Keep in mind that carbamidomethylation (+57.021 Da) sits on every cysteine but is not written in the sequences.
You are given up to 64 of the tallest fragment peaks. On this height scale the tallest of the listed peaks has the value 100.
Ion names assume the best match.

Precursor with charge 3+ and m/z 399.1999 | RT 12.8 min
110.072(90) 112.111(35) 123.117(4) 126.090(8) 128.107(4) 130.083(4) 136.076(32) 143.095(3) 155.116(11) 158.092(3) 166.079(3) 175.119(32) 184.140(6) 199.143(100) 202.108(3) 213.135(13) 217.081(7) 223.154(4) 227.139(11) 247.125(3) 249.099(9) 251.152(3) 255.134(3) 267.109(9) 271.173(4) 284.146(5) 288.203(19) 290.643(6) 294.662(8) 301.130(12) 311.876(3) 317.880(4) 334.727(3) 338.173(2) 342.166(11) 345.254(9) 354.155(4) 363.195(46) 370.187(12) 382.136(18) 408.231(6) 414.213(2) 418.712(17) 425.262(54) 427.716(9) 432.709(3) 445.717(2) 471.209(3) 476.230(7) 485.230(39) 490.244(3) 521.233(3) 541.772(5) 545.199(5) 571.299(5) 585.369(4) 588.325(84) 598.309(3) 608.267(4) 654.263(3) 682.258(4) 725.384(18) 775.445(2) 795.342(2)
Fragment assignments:
175.119 y1 +R
288.203 y2 +I
425.262 y3 +H
213.135 y3²⁺
588.325 y4 +Y
725.384 y5 +H
363.195 y5²⁺
427.716 y6²⁺ +E
485.230 y7²⁺ +D
541.772 y8²⁺ +L
227.139 b2 +[+26.0157]-SL
342.166 b3 +D
471.209 b4 +E
608.267 b5 +H
158.092 y1-NH3
408.231 y3-NH3
571.299 y4-NH3
418.712 y6-H2O²⁺
476.230 y7-H2O²⁺
199.143 a2
223.154 internal HI-CO
249.099 internal EH-H2O
251.152 internal HI
267.109 internal EH
301.130 internal HY
382.136 internal DEH
414.213 internal YHI
545.199 internal DEHY
110.072 H immonium
136.076 Y immonium
Peptide call: [+26.0157]-SLDEHYHIR [0.90]
Calculated monoisotopic mass: 1194.5782 Da
Precursor mass error: -0.3 ppm
Share of listed intensity explained: 79%
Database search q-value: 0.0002
Organism: Homo sapiens
Stretches of unproven order: none

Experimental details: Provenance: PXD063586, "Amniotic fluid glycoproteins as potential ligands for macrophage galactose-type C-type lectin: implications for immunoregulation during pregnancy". The sample under study is from Homo sapiens. The sample: material: amniotic fluid. The protease here was trypsin. Measurements were performed with Orbitrap Exploris 480 as the instrument.